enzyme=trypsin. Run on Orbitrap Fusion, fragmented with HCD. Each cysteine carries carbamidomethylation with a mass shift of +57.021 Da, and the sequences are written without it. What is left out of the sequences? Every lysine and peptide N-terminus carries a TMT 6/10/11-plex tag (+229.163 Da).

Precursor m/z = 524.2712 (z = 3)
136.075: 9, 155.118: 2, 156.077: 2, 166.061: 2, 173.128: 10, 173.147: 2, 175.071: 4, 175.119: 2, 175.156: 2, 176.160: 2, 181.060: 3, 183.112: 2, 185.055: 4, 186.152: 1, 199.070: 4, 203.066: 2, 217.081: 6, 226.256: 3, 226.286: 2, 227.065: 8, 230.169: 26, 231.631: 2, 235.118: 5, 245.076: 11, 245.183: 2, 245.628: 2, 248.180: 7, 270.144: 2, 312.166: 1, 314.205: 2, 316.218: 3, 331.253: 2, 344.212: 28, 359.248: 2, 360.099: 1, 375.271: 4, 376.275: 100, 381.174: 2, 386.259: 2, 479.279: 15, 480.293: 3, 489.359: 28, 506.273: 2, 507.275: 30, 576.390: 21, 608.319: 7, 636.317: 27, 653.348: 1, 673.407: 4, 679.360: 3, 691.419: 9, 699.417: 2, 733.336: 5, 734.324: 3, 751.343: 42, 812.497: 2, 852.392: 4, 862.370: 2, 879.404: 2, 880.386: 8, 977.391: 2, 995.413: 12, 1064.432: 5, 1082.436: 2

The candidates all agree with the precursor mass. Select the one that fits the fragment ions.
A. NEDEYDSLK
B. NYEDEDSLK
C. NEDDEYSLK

B
Matching the b and y ions to the spectrum gives 9 for A, 12 for B and 7 for C.

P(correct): 99%
What each peak is: y(1) at 376.28 | y(2) at 489.36 | y(2) 2+ at 245.18 | y(3) at 576.39 | y(4) at 691.42 | b(1) at 344.21 | b(2) at 507.28 | b(3) at 636.32 | b(4) at 751.34 | b(5) at 880.39 | b(6) at 995.41 | b(7) at 1082.44 | y(1)-NH3 at 359.25 | y(4)-H2O at 673.41 | b(4)-H2O at 733.34 | b(4)-NH3 at 734.32 | b(5)-H2O at 862.37 | b(7)-H2O at 1064.43 | a(1) at 316.22 | a(2) at 479.28 | a(3) at 608.32 | a(5) at 852.39 | int. DS-CO at 175.07 | int. DS-H2O at 185.06 | int. DS at 203.07 | int. ED-CO at 217.08 | int. ED-H2O at 227.07 | int. ED at 245.08 | imm(Y) at 136.08 | cleaved tag at 230.17